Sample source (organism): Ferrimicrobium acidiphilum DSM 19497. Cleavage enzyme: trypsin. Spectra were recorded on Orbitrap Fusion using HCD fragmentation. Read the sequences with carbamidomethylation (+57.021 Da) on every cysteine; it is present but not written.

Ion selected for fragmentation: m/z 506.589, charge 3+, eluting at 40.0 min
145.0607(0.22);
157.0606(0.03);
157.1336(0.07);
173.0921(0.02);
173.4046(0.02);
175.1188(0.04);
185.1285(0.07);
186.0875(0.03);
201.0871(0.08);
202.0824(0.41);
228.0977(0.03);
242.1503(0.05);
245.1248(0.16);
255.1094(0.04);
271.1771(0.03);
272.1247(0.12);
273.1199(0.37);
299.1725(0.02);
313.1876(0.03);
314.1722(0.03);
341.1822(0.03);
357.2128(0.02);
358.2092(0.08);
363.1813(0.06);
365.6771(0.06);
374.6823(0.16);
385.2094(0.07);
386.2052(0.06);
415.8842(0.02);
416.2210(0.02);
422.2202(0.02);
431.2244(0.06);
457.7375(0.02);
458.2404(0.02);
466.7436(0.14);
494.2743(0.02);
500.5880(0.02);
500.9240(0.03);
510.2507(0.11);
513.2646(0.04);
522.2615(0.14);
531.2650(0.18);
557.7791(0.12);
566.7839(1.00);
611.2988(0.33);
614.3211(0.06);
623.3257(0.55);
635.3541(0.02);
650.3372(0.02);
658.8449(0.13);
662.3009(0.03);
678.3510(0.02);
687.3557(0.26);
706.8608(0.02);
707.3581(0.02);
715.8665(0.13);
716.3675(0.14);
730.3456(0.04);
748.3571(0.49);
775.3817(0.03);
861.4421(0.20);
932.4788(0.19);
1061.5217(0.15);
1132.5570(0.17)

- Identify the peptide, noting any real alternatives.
  1. SGGAIAEALHTFGMR - 99%

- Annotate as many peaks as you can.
  566.7839 y_10^2+ | 623.3257 y_11^2+ | 748.3571 y_6 | 202.0824 b_3 | 273.1199 b_4 | 611.2988 y_5 | 687.3557 y_13^2+ | 145.0607 b_2 | 861.4421 y_7 | 932.4788 y_8 | 531.2650 y_9^2+ | 1132.5570 y_10 | 374.6823 y_6^2+ | 245.1248 a_4 | 1061.5217 y_9 | 522.2615 y_9-18^2+ | 466.7436 y_8^2+ | 716.3675 y_14^2+ isotope | 715.8665 y_14^2+ | 658.8449 y_12^2+ | 557.7791 y_10-18^2+ | 272.1247 int. AEA | 510.2507 y_4 | 358.2092 a_5 | 201.0871 int. AE | 185.1285 int. AI | 157.1336 int. AI-28 | 385.2094 int. AIAE | 614.3211 y_11-18^2+ | 365.6771 y_6-18^2+ | 363.1813 y_3 | 386.2052 b_5 | 431.2244 y_7^2+ | 242.1503 int. GAI | 255.1094 b_4-18 | 730.3456 y_6-18 | 175.1188 y_1 | 314.1722 int. IAE | 313.1876 int. GAIA | 186.0875 int. GGA | 500.9240 p-18^3+ isotope | 458.2404 y_8-18^2+ isotope | 173.0921 int. AE-28 | 678.3510 y_13-18^2+ | 457.7375 y_8-18^2+ | 422.2202 y_7-18^2+ | 500.5880 p-18^3+ | 299.1725 int. GGAI | 650.3372 y_12-17^2+ | 707.3581 y_14-17^2+ | 706.8608 y_14-18^2+

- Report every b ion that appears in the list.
  b2, b3, b4 and b5.

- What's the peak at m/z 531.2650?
  It is y_9^2+ at m/z 531.2650: the last 9 residues (EALHTFGMR), charge 2+.

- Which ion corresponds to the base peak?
  m/z 566.7839 is labelled y_10^2+, which refers to the last 10 residues (AEALHTFGMR), charge 2+.

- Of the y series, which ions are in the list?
  y1, y3, y4, y5, y6, y7, y8, y9, y10, y11, y12, y13 and y14.